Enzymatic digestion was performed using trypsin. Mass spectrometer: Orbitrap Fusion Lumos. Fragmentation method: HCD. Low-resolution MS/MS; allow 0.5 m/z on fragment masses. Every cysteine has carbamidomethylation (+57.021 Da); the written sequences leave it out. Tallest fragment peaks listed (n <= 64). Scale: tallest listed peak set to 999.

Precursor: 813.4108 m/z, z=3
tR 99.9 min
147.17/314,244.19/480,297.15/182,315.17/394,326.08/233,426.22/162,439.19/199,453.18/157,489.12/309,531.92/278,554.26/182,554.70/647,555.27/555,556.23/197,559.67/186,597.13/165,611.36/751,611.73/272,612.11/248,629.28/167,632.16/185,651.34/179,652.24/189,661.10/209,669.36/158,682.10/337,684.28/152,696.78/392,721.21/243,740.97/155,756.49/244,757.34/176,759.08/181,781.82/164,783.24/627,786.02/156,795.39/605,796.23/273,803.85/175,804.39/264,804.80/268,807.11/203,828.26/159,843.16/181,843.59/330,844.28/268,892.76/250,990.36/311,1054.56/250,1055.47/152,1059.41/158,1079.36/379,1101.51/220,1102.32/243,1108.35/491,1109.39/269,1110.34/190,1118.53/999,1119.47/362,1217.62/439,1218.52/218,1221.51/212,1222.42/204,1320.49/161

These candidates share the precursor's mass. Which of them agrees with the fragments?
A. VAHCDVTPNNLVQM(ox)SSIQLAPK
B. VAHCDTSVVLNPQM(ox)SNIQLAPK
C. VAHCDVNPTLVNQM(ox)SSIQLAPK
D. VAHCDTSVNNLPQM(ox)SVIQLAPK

It is A, VAHCDVTPNNLVQM(ox)SSIQLAPK.

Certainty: 99%
Labelled peaks:
- y1, 147.17
- y2, 244.19
- y3, 315.17
- y6, 669.36
- y7, 756.49
- y8, 843.59
- y9, 990.36
- y10, 1118.53
- y11, 1217.62
- y15²⁺, 828.26
- b6, 682.10
- b7, 783.24
- b10, 1108.35
- b10²⁺, 554.70
- b11, 1221.51
- b11²⁺, 611.36
- b12, 1320.49
- b12²⁺, 661.10
- y3-H2O, 297.15
- y6-H2O, 651.34
- y10-NH3, 1101.51
- b10+i, 1109.39
- y10+i, 1119.47
- y11+i, 1218.52
- b11+i, 1222.42